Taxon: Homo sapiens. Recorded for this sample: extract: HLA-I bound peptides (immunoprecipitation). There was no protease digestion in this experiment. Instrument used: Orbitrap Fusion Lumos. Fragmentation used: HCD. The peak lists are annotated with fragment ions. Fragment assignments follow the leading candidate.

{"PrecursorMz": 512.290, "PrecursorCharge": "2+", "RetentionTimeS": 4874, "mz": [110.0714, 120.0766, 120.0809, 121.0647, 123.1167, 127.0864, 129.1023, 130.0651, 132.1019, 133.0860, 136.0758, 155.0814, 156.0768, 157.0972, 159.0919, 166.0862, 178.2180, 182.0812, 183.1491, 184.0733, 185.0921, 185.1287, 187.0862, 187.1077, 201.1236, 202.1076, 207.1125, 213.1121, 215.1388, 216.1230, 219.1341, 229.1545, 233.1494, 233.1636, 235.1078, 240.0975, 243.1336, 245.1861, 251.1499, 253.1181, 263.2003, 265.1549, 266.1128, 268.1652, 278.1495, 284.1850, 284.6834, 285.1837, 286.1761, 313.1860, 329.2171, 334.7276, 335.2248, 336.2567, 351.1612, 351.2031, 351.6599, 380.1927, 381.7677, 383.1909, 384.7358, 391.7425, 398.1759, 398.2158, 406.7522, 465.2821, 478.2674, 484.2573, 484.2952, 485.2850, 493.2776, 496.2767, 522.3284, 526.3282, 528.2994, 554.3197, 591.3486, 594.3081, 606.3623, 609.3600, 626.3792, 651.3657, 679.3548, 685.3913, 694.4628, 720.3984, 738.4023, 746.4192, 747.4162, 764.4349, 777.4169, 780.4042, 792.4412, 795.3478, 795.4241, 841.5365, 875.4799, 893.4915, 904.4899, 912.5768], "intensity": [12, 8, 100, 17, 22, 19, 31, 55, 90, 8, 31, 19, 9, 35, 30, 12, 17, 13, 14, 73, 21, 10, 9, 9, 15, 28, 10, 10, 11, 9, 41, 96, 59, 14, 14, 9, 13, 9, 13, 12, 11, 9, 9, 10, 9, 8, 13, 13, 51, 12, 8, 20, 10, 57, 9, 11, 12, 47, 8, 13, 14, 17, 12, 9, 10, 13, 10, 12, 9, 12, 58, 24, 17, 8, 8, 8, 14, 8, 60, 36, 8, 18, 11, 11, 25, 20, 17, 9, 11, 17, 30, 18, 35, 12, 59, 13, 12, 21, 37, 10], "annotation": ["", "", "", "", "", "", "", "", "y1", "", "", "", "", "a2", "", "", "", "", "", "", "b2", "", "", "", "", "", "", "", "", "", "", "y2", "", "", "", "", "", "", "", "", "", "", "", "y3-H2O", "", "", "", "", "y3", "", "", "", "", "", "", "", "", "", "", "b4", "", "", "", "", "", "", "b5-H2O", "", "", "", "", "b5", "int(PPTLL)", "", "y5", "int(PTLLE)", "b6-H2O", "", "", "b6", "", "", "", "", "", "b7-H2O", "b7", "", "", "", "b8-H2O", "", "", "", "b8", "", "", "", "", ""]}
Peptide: SPPTLLEGPL (0.99)
Modified residues: none
Elemental formula: C47H78N10O15
Theoretical neutral mass: 1022.5648 Da
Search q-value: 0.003